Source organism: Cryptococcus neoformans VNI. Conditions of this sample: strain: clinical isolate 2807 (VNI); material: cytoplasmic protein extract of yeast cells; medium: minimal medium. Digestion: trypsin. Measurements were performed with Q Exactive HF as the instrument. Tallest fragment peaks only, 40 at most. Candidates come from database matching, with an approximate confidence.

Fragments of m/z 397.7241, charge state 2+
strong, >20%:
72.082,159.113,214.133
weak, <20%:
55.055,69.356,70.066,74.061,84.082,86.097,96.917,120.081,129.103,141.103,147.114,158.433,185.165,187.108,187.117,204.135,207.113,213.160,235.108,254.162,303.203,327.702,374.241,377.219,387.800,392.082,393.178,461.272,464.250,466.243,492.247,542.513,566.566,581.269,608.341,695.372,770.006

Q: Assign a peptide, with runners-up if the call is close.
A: VSFSAVGK
ID confidence: 99%

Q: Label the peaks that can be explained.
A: 72.082 Imm-V | 84.082 Imm-K-NH3 | 120.081 Imm-F | 129.103 y1-H2O | 147.114 y1 | 159.113 a2 | 187.108 b2 | 204.135 y2 | 207.113 int(SF-CO) | 235.108 int(SF) | 303.203 y3 | 374.241 y4 | 393.178 int(SFSA) | 461.272 y5 | 464.250 a5 | 492.247 b5 | 608.341 y6 | 695.372 y7

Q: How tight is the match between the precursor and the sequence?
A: The calculated m/z equals 397.7240; accordingly, the error equals +0.3 ppm.

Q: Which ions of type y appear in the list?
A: y1, y2, y3, y4, y5, y6 and y7.

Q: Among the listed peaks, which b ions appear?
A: b2 and b5.

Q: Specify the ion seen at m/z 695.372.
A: The peak at m/z 695.372 comes from y7, that is, the last 7 residues (SFSAVGK), charge 1+.